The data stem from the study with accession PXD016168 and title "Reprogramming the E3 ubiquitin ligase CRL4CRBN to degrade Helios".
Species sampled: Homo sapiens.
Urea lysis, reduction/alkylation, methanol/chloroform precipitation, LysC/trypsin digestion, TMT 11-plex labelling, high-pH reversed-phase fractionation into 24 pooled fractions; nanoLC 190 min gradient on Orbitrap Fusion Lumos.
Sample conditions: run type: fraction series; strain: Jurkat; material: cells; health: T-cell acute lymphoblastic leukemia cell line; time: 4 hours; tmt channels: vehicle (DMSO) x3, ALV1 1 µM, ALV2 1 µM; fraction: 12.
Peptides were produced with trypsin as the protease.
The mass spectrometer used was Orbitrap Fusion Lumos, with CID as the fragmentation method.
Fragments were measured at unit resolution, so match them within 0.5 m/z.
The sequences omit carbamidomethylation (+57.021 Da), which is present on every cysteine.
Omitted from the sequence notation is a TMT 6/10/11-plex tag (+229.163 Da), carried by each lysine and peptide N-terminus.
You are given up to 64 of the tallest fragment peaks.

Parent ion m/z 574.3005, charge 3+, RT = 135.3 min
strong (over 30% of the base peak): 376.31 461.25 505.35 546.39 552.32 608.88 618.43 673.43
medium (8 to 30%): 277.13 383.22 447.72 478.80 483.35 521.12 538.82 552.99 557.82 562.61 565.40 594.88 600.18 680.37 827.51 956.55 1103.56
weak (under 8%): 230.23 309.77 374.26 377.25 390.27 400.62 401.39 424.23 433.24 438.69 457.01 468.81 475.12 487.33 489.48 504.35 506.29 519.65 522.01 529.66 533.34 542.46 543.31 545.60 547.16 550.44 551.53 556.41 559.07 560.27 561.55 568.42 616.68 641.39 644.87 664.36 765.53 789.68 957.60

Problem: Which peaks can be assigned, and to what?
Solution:
309.77: y3 2+
376.31: y1
377.25: y1 13C
383.22: y4 2+
447.72: y5 2+
478.80: b6 2+
487.33: y2-H2O
505.35: y2
506.29: y2 13C
521.12: y6 2+
533.34: b3
543.31: b7-H2O 2+
552.32: b7 2+
594.88: y7 2+
608.88: b8 2+
618.43: y3
664.36: b9-H2O 2+
673.43: b9 2+
680.37: b4
765.53: y4
827.51: b5
956.55: b6
957.60: b6 13C
1103.56: b7

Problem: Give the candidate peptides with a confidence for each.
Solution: SSEFFEM(ox)LEK - 99%

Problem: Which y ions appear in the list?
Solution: y1, y2, y3, y4, y5, y6 and y7.

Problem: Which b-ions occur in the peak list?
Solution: b3, b4, b5, b6, b7, b8 and b9.

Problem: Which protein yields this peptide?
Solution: Rap1 GTPase-activating protein 2 (RAP1GAP2, Q684P5), residues 56 to 65.

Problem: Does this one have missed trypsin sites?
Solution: No missed sites.